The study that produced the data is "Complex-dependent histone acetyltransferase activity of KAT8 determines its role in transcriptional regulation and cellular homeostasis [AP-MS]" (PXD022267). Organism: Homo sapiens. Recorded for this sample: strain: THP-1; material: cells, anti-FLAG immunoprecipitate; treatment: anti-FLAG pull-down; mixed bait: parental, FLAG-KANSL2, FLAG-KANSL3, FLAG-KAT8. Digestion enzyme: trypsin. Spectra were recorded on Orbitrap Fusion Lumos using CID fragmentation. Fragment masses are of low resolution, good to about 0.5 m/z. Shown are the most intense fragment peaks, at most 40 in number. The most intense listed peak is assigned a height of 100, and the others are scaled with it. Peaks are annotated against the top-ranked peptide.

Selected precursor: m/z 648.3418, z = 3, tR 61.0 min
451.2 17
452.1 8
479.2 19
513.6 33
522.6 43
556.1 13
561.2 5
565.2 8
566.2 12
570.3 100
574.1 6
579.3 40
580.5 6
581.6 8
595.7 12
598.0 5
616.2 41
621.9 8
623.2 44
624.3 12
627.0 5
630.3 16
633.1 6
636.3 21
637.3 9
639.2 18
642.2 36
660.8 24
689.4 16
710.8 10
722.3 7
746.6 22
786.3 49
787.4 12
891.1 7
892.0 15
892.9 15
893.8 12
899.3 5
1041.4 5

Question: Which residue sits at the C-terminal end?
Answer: Lysine, written K.

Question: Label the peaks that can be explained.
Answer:
| m/z | ion |
|---|---|
| 451.2 | y1+ +K[TMTpro] |
| 566.2 | y2+ +D |
| 623.2 | y3+ +G |
| 786.3 | y4+ +Y |
| 899.3 | y5+ +I |
| 479.2 | b7++ |
| 522.6 | b8++ +S |
| 579.3 | b9++ +I |
| 660.8 | b10++ +Y |
| 689.4 | b11++ +G |
| 746.6 | b12++ +D |
| 513.6 | b8-H2O++ |
| 570.3 | b9-H2O++ |
| 642.2 | parent-H2O+++ |
| 624.3 | y3+ M+1 |
| 787.4 | y4+ M+1 |

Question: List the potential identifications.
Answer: {"[TMTpro]-HDGTGGQSIYGDK[TMTpro]": 0.99}

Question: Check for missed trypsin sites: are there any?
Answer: No, none.

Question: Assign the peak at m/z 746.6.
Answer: m/z 746.6 is due to b12++, that is, the first 12 residues (HDGTGGQSIYGD), charge 2+.